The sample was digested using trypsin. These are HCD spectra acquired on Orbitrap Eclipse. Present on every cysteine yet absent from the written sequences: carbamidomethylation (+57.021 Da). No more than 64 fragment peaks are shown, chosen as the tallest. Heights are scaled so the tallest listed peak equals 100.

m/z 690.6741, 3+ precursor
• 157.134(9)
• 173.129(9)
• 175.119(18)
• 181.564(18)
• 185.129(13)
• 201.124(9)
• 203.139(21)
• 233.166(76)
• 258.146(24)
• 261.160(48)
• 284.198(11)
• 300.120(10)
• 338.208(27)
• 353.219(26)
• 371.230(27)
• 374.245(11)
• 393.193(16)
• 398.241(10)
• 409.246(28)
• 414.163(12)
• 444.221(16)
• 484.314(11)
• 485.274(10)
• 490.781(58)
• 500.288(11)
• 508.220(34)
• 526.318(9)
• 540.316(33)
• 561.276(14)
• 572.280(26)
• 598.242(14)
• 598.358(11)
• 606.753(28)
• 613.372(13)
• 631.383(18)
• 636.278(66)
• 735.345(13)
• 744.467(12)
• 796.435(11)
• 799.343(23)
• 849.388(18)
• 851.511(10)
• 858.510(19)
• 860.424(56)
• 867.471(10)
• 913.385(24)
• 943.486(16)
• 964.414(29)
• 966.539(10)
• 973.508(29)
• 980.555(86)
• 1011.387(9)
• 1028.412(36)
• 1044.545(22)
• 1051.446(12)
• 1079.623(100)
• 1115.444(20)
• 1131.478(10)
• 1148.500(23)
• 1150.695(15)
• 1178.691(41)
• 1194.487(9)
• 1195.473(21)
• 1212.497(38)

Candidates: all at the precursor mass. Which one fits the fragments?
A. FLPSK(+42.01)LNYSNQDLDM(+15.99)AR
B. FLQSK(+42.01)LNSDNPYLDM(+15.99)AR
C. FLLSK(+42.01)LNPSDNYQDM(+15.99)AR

C
Matched b and y ion counts: 4 for A, 4 for B and 15 for C.

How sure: very high
Annotated peaks: 175.119 is y1 | 233.166 is a2 | 261.160 is b2 | 300.120 is internal PSD | 353.219 is internal LSK(+42.01)-18 | 371.230 is internal LSK(+42.01) | 374.245 is b3 | 393.193 is y3 | 398.241 is internal K(+42.01)LN | 414.163 is internal NPSD | 444.221 is y4-64 | 484.314 is internal LLSK(+42.01) | 485.274 is internal SK(+42.01)LN | 508.220 is y4 | 572.280 is y5-64 | 598.242 is y10-17^2 | 606.753 is y10^2 | 613.372 is b5-18 | 631.383 is b5 | 636.278 is y5 | 735.345 is y6-64 | 744.467 is b6 | 799.343 is y6 | 849.388 is y7-64 | 858.510 is b7 | 913.385 is y7 | 964.414 is y8-64 | 1011.387 is y8-17 | 1028.412 is y8 | 1051.446 is y9-64 | 1115.444 is y9 | 1148.500 is y10-64 | 1194.487 is y10-18 | 1195.473 is y10-17 | 1212.497 is y10